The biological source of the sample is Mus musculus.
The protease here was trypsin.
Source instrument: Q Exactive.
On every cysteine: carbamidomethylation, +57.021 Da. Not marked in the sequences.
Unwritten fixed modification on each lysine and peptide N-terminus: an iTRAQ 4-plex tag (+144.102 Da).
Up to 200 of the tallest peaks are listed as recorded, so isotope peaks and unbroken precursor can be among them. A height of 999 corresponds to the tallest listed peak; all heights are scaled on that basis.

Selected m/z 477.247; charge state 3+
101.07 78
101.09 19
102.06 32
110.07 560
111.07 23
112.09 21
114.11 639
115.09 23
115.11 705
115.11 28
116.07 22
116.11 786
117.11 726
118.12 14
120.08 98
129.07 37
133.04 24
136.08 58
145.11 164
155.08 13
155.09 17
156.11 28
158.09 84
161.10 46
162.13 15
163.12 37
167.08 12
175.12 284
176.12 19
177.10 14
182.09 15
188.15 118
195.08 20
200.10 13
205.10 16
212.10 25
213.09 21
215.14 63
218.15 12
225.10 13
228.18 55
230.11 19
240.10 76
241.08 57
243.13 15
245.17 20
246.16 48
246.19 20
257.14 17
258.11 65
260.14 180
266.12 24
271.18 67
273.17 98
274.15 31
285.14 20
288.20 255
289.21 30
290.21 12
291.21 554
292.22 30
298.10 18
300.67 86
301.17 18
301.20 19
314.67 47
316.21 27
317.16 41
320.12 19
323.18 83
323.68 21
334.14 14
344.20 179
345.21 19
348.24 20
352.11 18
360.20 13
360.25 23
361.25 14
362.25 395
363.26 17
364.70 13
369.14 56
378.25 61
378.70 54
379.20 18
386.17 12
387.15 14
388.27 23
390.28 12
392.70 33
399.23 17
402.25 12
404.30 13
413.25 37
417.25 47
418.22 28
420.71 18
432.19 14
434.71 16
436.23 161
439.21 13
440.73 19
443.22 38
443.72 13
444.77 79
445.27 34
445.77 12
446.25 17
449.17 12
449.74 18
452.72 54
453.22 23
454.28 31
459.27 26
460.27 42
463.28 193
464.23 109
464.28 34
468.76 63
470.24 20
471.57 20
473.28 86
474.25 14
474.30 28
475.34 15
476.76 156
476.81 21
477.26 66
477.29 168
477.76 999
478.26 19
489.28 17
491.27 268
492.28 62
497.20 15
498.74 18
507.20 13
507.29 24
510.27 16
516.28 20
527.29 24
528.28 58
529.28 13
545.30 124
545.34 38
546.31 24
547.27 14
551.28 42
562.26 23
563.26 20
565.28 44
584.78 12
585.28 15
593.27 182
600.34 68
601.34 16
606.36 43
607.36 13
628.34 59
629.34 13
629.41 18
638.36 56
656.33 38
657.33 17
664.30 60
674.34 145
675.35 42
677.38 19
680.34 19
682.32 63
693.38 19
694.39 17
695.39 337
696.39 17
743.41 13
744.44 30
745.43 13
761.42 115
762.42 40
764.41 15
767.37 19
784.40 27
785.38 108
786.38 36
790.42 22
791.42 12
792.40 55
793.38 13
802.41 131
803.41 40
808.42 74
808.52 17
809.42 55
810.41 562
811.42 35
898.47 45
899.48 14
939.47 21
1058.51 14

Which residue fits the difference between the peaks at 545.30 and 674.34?
Peak-to-peak difference 129.04; matches glutamate (E), residue mass 129.04.

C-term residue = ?
Arginine, symbol R.

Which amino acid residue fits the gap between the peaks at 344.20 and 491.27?
Gap 147.07: phenylalanine (F), residue mass 147.07.

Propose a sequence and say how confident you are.
QAFHQEQELR
Estimated confidence: 99%

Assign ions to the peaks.
| m/z | ion |
|---|---|
| 101.07 | immonium Q |
| 102.06 | immonium E |
| 110.07 | immonium H |
| 111.07 | immonium H M+1 |
| 112.09 | immonium R-NH3 |
| 114.11 | reporter ion |
| 115.11 | reporter ion |
| 115.11 | reporter ion |
| 116.11 | reporter ion |
| 117.11 | reporter ion |
| 118.12 | reporter ion M+1 |
| 120.08 | immonium F |
| 145.11 | tag ion |
| 158.09 | y1-NH3 |
| 175.12 | y1 |
| 176.12 | y1 M+1 |
| 245.17 | a1 |
| 271.18 | y2-NH3 |
| 273.17 | b1 |
| 288.20 | y2 |
| 289.21 | y2 M+1 |
| 290.21 | y2 M+2 |
| 314.67 | b4++ |
| 316.21 | a2 |
| 344.20 | b2 |
| 345.21 | b2 M+1 |
| 369.14 | internal-EQE-H2O |
| 378.70 | b5++ |
| 379.20 | b5++ M+1 |
| 386.17 | internal-QEQ |
| 387.15 | internal-EQE |
| 392.70 | y6-H2O++ |
| 399.23 | y3-H2O |
| 417.25 | y3 |
| 434.71 | b6-NH3++ |
| 443.22 | b6++ |
| 443.72 | b6++ M+1 |
| 463.28 | a3 |
| 464.28 | a3 M+1 |
| 470.24 | y7++ |
| 471.57 | precursor-NH3+++ |
| 474.25 | b3-NH3 |
| 491.27 | b3 |
| 492.28 | b3 M+1 |
| 498.74 | b7-NH3++ |
| 527.29 | y4-H2O |
| 528.28 | y4-NH3 |
| 529.28 | y4-NH3 M+1 |
| 545.30 | y4 |
| 546.31 | y4 M+1 |
| 600.34 | a4 |
| 601.34 | a4 M+1 |
| 628.34 | b4 |
| 629.34 | b4 M+1 |
| 656.33 | y5-H2O |
| 674.34 | y5 |
| 675.35 | y5 M+1 |
| 784.40 | y6-H2O |
| 785.38 | y6-NH3 |
| 786.38 | y6-NH3 M+1 |
| 802.41 | y6 |
| 803.41 | y6 M+1 |
| 939.47 | y7 |

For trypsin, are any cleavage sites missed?
No site was missed.

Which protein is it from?
Coiled-coil domain-containing protein 40 (Ccdc40, Q8BI79), residues 666 to 675.

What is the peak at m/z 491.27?
The peak at m/z 491.27 is assigned to b3, which represents the first 3 residues (QAF), charge 1+.

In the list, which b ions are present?
b1, b2, b3, b4, b5 and b6.